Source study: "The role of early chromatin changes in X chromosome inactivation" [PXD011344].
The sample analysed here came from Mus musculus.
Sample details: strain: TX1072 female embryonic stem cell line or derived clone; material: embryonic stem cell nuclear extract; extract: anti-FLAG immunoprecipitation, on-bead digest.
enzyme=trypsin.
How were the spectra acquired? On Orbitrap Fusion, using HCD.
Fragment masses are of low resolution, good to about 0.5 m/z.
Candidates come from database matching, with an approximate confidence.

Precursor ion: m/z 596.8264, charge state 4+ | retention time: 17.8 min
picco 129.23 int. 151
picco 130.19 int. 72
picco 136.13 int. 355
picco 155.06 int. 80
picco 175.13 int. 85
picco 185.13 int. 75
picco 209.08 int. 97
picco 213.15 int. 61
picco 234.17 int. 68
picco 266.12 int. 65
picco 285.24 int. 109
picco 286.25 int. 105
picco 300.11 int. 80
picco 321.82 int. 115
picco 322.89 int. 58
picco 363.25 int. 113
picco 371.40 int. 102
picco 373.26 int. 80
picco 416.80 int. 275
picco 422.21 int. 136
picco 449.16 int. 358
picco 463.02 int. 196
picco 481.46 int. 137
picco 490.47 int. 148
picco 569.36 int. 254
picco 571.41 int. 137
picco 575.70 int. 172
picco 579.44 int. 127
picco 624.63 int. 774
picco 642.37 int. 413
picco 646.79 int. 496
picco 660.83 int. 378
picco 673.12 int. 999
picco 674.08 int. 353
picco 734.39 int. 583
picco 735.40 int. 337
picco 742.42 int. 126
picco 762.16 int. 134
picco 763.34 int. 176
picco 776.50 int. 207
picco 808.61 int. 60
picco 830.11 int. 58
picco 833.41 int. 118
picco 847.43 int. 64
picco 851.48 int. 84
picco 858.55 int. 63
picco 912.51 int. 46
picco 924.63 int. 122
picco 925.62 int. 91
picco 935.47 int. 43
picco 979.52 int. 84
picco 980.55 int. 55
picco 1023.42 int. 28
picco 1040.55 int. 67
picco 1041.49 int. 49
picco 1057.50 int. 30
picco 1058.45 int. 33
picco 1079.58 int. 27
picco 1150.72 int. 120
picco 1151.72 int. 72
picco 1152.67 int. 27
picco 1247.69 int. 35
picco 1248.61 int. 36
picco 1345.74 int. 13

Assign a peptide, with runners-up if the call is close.
* HAPPPAAVNGQPPPEPSAPAKVVR [0.99]

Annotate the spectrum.
  175.13 y1
  209.08 b2
  321.82 b7²⁺
  371.40 b8²⁺
  373.26 y3
  416.80 y12³⁺
  449.16 y13³⁺
  463.02 y9²⁺
  569.36 b12²⁺
  571.41 b6
  624.63 y12²⁺
  642.37 b7
  673.12 y13²⁺
  858.55 b18²⁺
  912.51 b10
  924.63 y9
  925.62 y9 isotope
  1023.42 b11-NH3
  1040.55 b11
  1041.49 b11 isotope
  1079.58 y22-H2O²⁺
  1150.72 y11
  1151.72 y11 isotope
  1247.69 y12

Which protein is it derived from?
La-related protein 1 (Larp1, Q6ZQ58), residues 105 to 128.

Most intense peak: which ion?
Peak m/z 673.12 -> y13²⁺: the last 13 residues (PPPEPSAPAKVVR), charge 2+.

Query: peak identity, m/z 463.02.
The signal at m/z 463.02 is annotated y9²⁺: the last 9 residues (PSAPAKVVR), charge 2+.

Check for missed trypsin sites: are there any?
The number of missed sites is 1: after K21.